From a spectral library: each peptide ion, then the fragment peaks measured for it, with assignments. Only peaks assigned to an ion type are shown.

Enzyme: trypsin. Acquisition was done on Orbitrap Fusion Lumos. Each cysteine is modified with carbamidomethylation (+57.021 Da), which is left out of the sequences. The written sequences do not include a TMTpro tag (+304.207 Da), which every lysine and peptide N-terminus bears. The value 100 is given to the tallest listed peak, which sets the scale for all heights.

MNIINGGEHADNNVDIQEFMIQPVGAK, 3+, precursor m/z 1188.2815
436.256 7 b(1)+
451.319 23 y(1)+
522.356 9 y(2)+
550.298 8 b(2)+
579.378 44 y(3)+
635.827 9 b(9)++
663.380 13 b(3)+
671.346 7 b(10)++
678.447 10 y(4)+
728.861 9 b(11)++
729.358 9 b(11)++ M+1
775.499 100 y(5)+
842.901 13 b(13)++
843.404 19 b(13)++ M+1
886.534 22 y(6)-NH3+
890.505 8 b(5)+
892.435 13 b(14)++
892.937 19 b(14)++ M+1
903.557 12 y(6)+
941.442 9 b(15)-NH3++
941.941 14 b(15)-NH3++ M+1
949.950 33 b(15)++
950.451 44 b(15)++ M+1
1006.493 11 b(16)++
1006.993 18 b(16)++ M+1
1016.640 7 y(7)+
1070.523 6 b(17)++
1126.530 7 b(18)-NH3++
1133.595 16 b(8)+
1135.042 11 b(18)++
1135.544 28 b(18)++ M+1
Probability correct: 0.99